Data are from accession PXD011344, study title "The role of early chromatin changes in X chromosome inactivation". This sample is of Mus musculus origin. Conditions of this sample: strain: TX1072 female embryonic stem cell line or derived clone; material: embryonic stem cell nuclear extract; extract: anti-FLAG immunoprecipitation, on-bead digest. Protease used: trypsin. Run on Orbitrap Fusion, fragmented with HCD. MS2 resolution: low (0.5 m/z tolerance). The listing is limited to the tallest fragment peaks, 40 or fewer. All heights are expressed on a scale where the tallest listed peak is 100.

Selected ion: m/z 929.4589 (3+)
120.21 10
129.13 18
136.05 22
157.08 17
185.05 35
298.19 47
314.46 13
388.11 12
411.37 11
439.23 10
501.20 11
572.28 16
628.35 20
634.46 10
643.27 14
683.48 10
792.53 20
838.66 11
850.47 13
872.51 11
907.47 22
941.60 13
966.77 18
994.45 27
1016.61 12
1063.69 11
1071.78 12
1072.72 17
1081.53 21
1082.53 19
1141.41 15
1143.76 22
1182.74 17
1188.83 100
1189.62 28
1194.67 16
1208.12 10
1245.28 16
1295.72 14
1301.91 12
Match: AILLPMDLDAHMSALLSSGGSCSAAAQR [fairly high, 90%]
Calculated mass: 2785.3561 Da; Precursor mass error: -0.4 ppm; Matched intensity: 47%; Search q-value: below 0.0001; Measured neutral mass: 2785.355 Da; Order not shown by the fragments: A1-I2, P5-L15, G20-R28
Identified fragments:
y9 850.47
y10 907.47
y11 994.45
y12 1081.53
y13 1194.67
y24²⁺ 1188.83
y25²⁺ 1245.28
y26²⁺ 1301.91
b2 185.05
b3 298.19
b4 411.37
y1-H2O or a2 157.08
y12 M+1 1082.53